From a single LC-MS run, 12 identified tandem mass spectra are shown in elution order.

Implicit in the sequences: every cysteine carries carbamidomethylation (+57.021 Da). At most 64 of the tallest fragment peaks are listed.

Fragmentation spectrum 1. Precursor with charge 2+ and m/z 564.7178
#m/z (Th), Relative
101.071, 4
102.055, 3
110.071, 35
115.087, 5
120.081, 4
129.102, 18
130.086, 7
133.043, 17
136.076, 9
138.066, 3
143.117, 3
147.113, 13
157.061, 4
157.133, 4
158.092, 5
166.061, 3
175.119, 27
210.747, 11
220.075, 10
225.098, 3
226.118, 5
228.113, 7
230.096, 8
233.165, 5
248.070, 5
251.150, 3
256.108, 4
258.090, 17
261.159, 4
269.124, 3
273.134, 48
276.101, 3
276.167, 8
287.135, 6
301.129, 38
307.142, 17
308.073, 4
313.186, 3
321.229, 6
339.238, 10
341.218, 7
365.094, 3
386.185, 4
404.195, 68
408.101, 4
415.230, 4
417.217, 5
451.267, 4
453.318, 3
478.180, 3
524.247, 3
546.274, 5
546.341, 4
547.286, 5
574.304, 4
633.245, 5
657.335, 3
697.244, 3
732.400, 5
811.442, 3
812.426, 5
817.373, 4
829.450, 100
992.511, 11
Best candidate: CSCM(+15.99)GIPCK (confidence 0.99)
Molecular formula: C42H73N13O15S4
Bond coverage: 6 of 8
Peaks accounted for:
| m/z | ion |
|---|---|
| 129.102 | y_1-H2O+ |
| 130.086 | y_1-NH3+ |
| 133.043 | a_1+ |
| 147.113 | y_1+ |
| 220.075 | a_2+ |
| 248.070 | b_2+ |
| 307.142 | y_2+ |
| 365.094 | CM(+15.99)G internal |
| 386.185 | y_3-H2O+ |
| 404.195 | y_3+ |
| 408.101 | b_3+ |
| 478.180 | CM(+15.99)GI internal |
| 574.304 | y_5+ |
| 657.335 | y_6-CH4SO+ |
| 817.373 | y_7-CH4SO+ |

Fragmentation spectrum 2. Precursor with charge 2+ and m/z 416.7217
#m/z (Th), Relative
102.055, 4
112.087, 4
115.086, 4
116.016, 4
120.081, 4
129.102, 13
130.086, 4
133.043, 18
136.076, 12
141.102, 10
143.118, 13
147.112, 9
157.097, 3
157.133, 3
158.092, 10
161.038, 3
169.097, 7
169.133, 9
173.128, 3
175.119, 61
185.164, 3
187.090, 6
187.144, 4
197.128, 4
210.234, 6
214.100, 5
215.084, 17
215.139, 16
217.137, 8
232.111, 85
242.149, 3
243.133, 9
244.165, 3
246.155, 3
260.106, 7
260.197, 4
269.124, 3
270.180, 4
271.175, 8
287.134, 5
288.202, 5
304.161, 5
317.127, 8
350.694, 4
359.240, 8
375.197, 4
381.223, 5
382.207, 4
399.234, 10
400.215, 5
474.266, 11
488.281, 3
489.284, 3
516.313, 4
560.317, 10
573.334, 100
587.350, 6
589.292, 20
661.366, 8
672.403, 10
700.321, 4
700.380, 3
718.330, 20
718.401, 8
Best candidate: CVGVIER (confidence 0.98)
Molecular formula: C34H61N11O11S
Bond coverage: 5 of 6
Peaks accounted for:
| m/z | ion |
|---|---|
| 102.055 | immonium E |
| 112.087 | immonium R-NH3 |
| 129.102 | VG-CO internal |
| 133.043 | a_1+ |
| 157.097 | VG internal |
| 158.092 | y_1-NH3+ |
| 175.119 | y_1+ |
| 215.139 | IE-CO internal |
| 232.111 | a_2+ |
| 243.133 | IE internal |
| 260.106 | b_2+ |
| 270.180 | GVI internal |
| 287.134 | y_2-NH3+ |
| 304.161 | y_2+ |
| 317.127 | b_3+ |
| 399.234 | y_3-H2O+ |
| 400.215 | y_3-NH3+ |
| 516.313 | y_4+ |
| 573.334 | y_5+ |
| 672.403 | y_6+ |

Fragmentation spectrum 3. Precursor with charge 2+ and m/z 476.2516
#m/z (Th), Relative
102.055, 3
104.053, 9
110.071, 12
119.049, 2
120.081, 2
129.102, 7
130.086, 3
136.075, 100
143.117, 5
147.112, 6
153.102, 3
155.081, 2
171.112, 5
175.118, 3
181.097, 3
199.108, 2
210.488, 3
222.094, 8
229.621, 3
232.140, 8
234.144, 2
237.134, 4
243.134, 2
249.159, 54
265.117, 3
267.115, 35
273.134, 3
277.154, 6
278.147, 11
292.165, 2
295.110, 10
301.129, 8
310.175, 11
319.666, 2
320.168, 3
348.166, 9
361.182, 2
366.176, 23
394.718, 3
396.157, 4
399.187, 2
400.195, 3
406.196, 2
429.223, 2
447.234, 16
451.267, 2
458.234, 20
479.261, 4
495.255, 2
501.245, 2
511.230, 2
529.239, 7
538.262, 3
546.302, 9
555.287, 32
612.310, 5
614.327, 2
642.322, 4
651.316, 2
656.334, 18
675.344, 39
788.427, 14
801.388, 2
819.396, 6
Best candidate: YIEVHYK (confidence 0.99)
Molecular formula: C46H66N10O12
Bond coverage: 6 of 6
Peaks accounted for:
| m/z | ion |
|---|---|
| 102.055 | immonium E |
| 110.071 | immonium H |
| 129.102 | y_1-H2O+ |
| 130.086 | y_1-NH3+ |
| 136.075 | immonium Y |
| 147.112 | y_1+ |
| 237.134 | VH internal |
| 243.134 | IE internal |
| 249.159 | a_2+ |
| 273.134 | HY-CO internal |
| 277.154 | b_2+ |
| 292.165 | y_2-H2O+ |
| 301.129 | HY internal |
| 310.175 | y_2+ |
| 348.166 | EVH-H2O internal |
| 366.176 | EVH internal |
| 394.718 | y_6++ |
| 400.195 | VHY internal |
| 406.196 | b_3+ |
| 429.223 | y_3-H2O+ |
| 447.234 | y_3+ |
| 479.261 | IEVH internal |
| 529.239 | EVHY internal |
| 546.302 | y_4+ |
| 614.327 | a_5+ |
| 642.322 | b_5+ |
| 675.344 | y_5+ |
| 788.427 | y_6+ |
Likely also present: MYTPPEGR (2+), giving y_1+ 175.118, y_2+ 232.140, b_2+ 295.110, y_3+ 361.182, b_3+ 396.157, y_4+ 458.234, y_5+ 555.287, y_6+ 656.334, y_7+ 819.396

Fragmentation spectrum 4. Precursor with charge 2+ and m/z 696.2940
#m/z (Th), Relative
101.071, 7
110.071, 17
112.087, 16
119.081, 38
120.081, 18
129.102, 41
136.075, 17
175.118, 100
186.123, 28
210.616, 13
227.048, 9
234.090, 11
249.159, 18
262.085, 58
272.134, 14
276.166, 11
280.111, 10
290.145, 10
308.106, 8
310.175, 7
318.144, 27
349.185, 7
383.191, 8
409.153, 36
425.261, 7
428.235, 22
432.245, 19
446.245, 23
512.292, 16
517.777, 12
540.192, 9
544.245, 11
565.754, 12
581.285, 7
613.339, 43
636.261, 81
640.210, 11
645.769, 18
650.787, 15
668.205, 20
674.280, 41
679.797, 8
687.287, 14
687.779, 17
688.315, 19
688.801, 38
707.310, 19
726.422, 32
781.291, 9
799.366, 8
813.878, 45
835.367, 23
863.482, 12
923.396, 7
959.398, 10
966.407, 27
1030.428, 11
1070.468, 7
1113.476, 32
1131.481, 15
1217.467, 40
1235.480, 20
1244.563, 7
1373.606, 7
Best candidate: TCFMQYDRDR (confidence 0.99)
Molecular formula: C57H86N18O19S2
Bond coverage: 7 of 9
Peaks accounted for:
| m/z | ion |
|---|---|
| 101.071 | immonium Q |
| 112.087 | immonium R-NH3 |
| 120.081 | immonium F |
| 136.075 | immonium Y |
| 175.118 | y_1+ |
| 234.090 | a_2+ |
| 262.085 | b_2+ |
| 272.134 | y_2-H2O+ |
| 280.111 | CF-CO internal |
| 290.145 | y_2+ |
| 308.106 | CF internal |
| 409.153 | b_3+ |
| 428.235 | y_3-H2O+ |
| 446.245 | y_3+ |
| 540.192 | b_4+ |
| 544.245 | y_4-NH3+ |
| 565.754 | y_8++ |
| 645.769 | y_9++ |
| 687.287 | precursor-H2O++ |
| 687.779 | precursor-NH3++ |
| 707.310 | y_5-NH3+ |
| 835.367 | y_6-NH3+ |
| 966.407 | y_7-NH3+ |
| 1113.476 | y_8-NH3+ |
| 1217.467 | b_9+ |

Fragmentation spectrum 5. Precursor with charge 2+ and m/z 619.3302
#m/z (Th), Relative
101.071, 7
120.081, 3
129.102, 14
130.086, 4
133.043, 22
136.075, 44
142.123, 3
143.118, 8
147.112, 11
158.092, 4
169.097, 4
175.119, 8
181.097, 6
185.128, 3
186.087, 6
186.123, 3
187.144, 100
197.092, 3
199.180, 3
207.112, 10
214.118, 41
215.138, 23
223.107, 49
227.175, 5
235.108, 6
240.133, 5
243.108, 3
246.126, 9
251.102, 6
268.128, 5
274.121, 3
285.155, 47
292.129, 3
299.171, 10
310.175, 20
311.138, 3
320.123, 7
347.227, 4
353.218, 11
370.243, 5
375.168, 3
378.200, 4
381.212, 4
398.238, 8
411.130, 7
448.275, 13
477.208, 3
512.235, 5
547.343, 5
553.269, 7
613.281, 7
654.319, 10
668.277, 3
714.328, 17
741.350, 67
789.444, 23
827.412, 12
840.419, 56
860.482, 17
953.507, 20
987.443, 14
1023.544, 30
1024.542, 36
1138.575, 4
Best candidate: VNALVSTYQSR (confidence 0.99)
Molecular formula: C53H88N16O18
Bond coverage: 8 of 10
Peaks accounted for:
| m/z | ion |
|---|---|
| 101.071 | immonium Q |
| 136.075 | immonium Y |
| 158.092 | y_1-NH3+ |
| 175.119 | y_1+ |
| 185.128 | AL internal |
| 186.087 | NA internal |
| 186.123 | a_2+ |
| 197.092 | b_2-NH3+ |
| 214.118 | b_2+ |
| 268.128 | b_3-NH3+ |
| 285.155 | b_3+ |
| 292.129 | YQ internal |
| 299.171 | NAL internal |
| 370.243 | a_4+ |
| 381.212 | b_4-NH3+ |
| 398.238 | b_4+ |
| 553.269 | y_4+ |
| 654.319 | y_5+ |
| 741.350 | y_6+ |
| 840.419 | y_7+ |
| 953.507 | y_8+ |
| 1024.542 | y_9+ |
| 1138.575 | y_10+ |
Likely also present: SYCLTTSDYK (2+), giving y_1+ 147.112, b_2+ 251.102, y_2+ 310.175, b_3+ 411.130, y_4+ 512.235, y_5+ 613.281, y_6+ 714.328, y_7+ 827.412, y_8+ 987.443

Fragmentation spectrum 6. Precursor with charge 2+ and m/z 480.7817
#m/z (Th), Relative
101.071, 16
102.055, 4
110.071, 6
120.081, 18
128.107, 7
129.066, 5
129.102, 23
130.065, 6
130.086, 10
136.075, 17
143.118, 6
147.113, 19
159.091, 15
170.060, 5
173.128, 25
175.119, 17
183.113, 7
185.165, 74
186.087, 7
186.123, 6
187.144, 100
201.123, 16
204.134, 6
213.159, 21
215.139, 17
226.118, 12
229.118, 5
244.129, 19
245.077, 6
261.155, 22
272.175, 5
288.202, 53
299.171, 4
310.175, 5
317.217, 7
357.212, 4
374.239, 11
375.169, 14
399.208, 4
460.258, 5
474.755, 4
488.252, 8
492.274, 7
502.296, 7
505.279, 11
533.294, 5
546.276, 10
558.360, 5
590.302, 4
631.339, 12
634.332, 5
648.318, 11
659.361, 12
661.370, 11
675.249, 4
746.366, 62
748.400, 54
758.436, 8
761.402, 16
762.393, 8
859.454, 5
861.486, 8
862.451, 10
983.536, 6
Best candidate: VLSGVMINK (confidence 0.99)
Molecular formula: C42H77N11O12S
Bond coverage: 8 of 8
Peaks accounted for:
| m/z | ion |
|---|---|
| 129.102 | y_1-H2O+ |
| 130.086 | y_1-NH3+ |
| 147.113 | y_1+ |
| 185.165 | a_2+ |
| 213.159 | b_2+ |
| 244.129 | y_2-NH3+ |
| 261.155 | y_2+ |
| 357.212 | b_4+ |
| 374.239 | y_3+ |
| 375.169 | SGVM internal |
| 488.252 | y_4-NH3+ |
| 505.279 | y_4+ |
| 661.370 | y_6+ |
| 748.400 | y_7+ |
| 861.486 | y_8+ |
Likely also present: TLDEVDLR (2+), giving y_1+ 175.119, b_2+ 215.139, y_2+ 288.202, y_4+ 502.296, y_5+ 631.339, y_6+ 746.366, y_7+ 859.454

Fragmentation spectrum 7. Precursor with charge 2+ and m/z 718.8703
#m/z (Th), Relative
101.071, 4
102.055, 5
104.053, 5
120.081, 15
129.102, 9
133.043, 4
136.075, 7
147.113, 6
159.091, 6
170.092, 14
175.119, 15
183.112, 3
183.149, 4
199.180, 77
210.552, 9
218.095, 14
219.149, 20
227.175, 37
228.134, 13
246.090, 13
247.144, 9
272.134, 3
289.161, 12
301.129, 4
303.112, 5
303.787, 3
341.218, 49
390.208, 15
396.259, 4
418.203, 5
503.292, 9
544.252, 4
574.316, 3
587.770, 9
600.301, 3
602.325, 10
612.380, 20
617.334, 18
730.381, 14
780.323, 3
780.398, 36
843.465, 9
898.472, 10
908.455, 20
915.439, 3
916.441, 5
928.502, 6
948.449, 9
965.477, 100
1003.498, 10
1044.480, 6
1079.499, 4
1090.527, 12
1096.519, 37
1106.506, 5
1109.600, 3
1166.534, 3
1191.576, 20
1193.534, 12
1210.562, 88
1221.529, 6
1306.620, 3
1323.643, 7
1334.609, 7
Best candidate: IINMGQYNLTNR (confidence 0.99)
Molecular formula: C61H101N19O19S
Bond coverage: 11 of 11
Peaks accounted for:
| m/z | ion |
|---|---|
| 101.071 | immonium Q |
| 104.053 | immonium M |
| 136.075 | immonium Y |
| 175.119 | y_1+ |
| 199.180 | a_2+ |
| 218.095 | NM-CO internal |
| 227.175 | b_2+ |
| 228.134 | IN internal |
| 246.090 | NM internal |
| 272.134 | y_2-NH3+ |
| 289.161 | y_2+ |
| 303.112 | NMG internal |
| 341.218 | b_3+ |
| 390.208 | y_3+ |
| 503.292 | y_4+ |
| 617.334 | y_5+ |
| 780.398 | y_6+ |
| 908.455 | y_7+ |
| 916.441 | b_8-H2O+ |
| 948.449 | y_8-NH3+ |
| 965.477 | y_8+ |
| 1079.499 | y_9-NH3+ |
| 1096.519 | y_9+ |
| 1193.534 | y_10-NH3+ |
| 1210.562 | y_10+ |
| 1306.620 | y_11-NH3+ |
| 1323.643 | y_11+ |

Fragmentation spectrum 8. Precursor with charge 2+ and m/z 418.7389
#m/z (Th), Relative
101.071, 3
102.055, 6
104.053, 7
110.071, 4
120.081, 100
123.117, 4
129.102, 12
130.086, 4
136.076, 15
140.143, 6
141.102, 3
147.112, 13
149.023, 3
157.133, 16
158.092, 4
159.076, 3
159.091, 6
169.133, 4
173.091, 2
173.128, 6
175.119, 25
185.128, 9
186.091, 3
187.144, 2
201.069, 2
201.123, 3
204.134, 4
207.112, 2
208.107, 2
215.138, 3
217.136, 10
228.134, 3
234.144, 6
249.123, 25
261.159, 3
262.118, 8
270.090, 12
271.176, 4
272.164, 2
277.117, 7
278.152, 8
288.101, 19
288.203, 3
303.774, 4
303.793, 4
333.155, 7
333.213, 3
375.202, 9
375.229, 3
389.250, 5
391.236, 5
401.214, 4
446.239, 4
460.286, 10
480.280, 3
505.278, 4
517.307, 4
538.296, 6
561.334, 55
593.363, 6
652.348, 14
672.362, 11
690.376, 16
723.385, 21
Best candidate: IAFNLMK (confidence 0.99)
Molecular formula: C39H65N9O9S
Bond coverage: 6 of 6
Peaks accounted for:
| m/z | ion |
|---|---|
| 104.053 | immonium M |
| 120.081 | immonium F |
| 129.102 | y_1-H2O+ |
| 130.086 | y_1-NH3+ |
| 147.112 | y_1+ |
| 157.133 | a_2+ |
| 185.128 | b_2+ |
| 278.152 | y_2+ |
| 333.155 | AFN internal |
| 375.202 | FNL internal |
| 391.236 | y_3+ |
| 446.239 | b_4+ |
| 505.278 | y_4+ |
| 652.348 | y_5+ |
| 723.385 | y_6+ |

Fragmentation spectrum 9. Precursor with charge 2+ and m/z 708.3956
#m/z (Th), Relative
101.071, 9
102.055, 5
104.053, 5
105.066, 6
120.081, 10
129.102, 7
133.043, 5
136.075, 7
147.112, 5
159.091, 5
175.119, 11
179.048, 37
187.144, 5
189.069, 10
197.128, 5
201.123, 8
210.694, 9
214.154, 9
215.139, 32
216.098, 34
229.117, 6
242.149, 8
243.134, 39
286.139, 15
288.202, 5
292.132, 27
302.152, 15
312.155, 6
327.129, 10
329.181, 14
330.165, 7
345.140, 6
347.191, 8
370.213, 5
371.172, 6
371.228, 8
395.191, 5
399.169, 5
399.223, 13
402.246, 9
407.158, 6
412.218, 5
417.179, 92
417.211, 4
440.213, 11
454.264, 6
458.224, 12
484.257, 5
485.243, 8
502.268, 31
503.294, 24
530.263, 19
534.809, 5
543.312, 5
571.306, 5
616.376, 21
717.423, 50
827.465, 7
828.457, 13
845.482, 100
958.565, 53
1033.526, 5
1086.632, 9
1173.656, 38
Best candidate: LESQIQTLTNLR (confidence 0.99)
Molecular formula: C60H106N18O21
Bond coverage: 10 of 11
Peaks accounted for:
| m/z | ion |
|---|---|
| 101.071 | immonium Q |
| 102.055 | immonium E |
| 175.119 | y_1+ |
| 214.154 | QI-CO internal |
| 215.139 | a_2+ |
| 216.098 | SQ internal |
| 242.149 | QI internal |
| 243.134 | b_2+ |
| 288.202 | y_2+ |
| 312.155 | b_3-H2O+ |
| 327.129 | ESQ-H2O internal |
| 329.181 | SQI internal |
| 330.165 | b_3+ |
| 345.140 | ESQ internal |
| 402.246 | y_3+ |
| 440.213 | b_4-H2O+ |
| 458.224 | b_4+ |
| 503.294 | y_4+ |
| 534.809 | y_9-H2O++ |
| 543.312 | a_5+ |
| 571.306 | b_5+ |
| 616.376 | y_5+ |
| 717.423 | y_6+ |
| 827.465 | y_7-H2O+ |
| 828.457 | y_7-NH3+ |
| 845.482 | y_7+ |
| 958.565 | y_8+ |
| 1086.632 | y_9+ |
| 1173.656 | y_10+ |

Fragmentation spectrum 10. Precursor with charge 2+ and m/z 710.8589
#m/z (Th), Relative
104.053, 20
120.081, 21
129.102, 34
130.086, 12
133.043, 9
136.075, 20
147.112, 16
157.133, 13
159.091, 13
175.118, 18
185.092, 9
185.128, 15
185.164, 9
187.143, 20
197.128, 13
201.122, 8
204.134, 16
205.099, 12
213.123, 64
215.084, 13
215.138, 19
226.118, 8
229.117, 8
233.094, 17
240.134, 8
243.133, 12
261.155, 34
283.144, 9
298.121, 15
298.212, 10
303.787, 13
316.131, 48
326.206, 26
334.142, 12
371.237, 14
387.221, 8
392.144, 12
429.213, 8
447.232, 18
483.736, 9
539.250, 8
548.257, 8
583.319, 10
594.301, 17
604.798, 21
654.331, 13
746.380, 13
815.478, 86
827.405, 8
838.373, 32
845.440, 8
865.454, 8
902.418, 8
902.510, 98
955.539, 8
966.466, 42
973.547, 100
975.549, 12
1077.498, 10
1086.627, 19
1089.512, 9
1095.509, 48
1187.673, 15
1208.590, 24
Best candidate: (+42.01)-AVLEKEDFWGGK (confidence 0.99)
Molecular formula: C66H97N15O20
Bond coverage: 10 of 11
Peaks accounted for:
| m/z | ion |
|---|---|
| 120.081 | immonium F |
| 129.102 | y_1-H2O+ |
| 130.086 | y_1-NH3+ |
| 147.112 | y_1+ |
| 159.091 | immonium W |
| 185.128 | a_2+ |
| 204.134 | y_2+ |
| 213.123 | b_2+ |
| 261.155 | y_3+ |
| 298.212 | a_3+ |
| 326.206 | b_3+ |
| 392.144 | EDF internal |
| 447.232 | y_4+ |
| 483.736 | y_8++ |
| 539.250 | y_9-H2O++ |
| 548.257 | y_9++ |
| 594.301 | y_5+ |
| 604.798 | y_10++ |
| 654.331 | y_11++ |
| 827.405 | b_7+ |
| 838.373 | y_7+ |
| 966.466 | y_8+ |
| 1077.498 | y_9-H2O+ |
| 1095.509 | y_9+ |
| 1208.590 | y_10+ |

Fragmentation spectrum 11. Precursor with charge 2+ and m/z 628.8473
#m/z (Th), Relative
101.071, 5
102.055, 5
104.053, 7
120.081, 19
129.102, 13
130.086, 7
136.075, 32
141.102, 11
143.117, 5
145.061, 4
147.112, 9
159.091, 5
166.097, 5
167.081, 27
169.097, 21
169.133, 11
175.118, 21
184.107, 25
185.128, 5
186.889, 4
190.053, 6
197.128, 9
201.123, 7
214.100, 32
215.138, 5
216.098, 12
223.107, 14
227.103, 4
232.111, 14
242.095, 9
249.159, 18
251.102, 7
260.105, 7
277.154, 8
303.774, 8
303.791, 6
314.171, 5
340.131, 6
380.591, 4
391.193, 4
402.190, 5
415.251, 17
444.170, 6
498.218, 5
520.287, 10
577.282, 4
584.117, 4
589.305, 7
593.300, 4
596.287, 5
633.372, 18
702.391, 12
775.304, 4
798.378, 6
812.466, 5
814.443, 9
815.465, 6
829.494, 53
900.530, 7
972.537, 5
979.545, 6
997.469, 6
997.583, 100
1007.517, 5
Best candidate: QMPAPVLMLTR (confidence 0.99)
Molecular formula: C55H97N15O14S2
Bond coverage: 6 of 10
Peaks accounted for:
| m/z | ion |
|---|---|
| 101.071 | a_1+ |
| 104.053 | immonium M |
| 175.118 | y_1+ |
| 232.111 | a_2+ |
| 242.095 | b_2-H2O+ |
| 260.105 | b_2+ |
| 340.131 | b_3-NH3+ |
| 415.251 | y_7++ |
| 520.287 | y_4+ |
| 633.372 | y_5+ |
| 812.466 | y_7-NH3+ |
| 829.494 | y_7+ |
| 900.530 | y_8+ |
| 997.583 | y_9+ |

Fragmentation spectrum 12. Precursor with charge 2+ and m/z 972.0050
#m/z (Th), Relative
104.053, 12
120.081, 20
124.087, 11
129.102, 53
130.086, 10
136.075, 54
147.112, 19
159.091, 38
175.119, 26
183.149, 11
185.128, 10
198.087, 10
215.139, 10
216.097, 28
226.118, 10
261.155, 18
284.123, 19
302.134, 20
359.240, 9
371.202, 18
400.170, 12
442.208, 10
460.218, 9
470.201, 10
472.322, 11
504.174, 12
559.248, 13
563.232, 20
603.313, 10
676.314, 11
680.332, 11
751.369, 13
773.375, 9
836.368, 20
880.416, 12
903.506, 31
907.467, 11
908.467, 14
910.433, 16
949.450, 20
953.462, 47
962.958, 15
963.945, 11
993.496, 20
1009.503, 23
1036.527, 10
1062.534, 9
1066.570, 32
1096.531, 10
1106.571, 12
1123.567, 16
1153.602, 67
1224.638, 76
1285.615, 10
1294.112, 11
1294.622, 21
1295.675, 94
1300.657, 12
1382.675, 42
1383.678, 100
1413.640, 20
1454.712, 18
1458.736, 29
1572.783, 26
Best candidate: VGLTNYAASYCTGLLLAR (confidence 0.99)
Molecular formula: C86H139N23O26S
Bond coverage: 10 of 17
Peaks accounted for:
| m/z | ion |
|---|---|
| 129.102 | a_2+ |
| 136.075 | immonium Y |
| 175.119 | y_1+ |
| 359.240 | y_3+ |
| 472.322 | y_4+ |
| 773.375 | b_8-NH3+ |
| 903.506 | y_8+ |
| 1066.570 | y_9+ |
| 1153.602 | y_10+ |
| 1224.638 | y_11+ |
| 1295.675 | y_12+ |
| 1458.736 | y_13+ |
| 1572.783 | y_14+ |

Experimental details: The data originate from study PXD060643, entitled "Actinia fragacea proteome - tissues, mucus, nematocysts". Origin (species): Actinia fragacea. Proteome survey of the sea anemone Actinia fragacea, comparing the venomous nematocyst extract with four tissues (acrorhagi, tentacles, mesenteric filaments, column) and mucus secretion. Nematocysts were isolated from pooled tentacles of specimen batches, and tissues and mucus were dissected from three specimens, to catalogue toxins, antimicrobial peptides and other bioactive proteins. Sample details: material: nematocysts; extract: SDT buffer protein extract, trypsin digest. The protein sample was treated with trypsin for digestion. MS used: Q Exactive HF.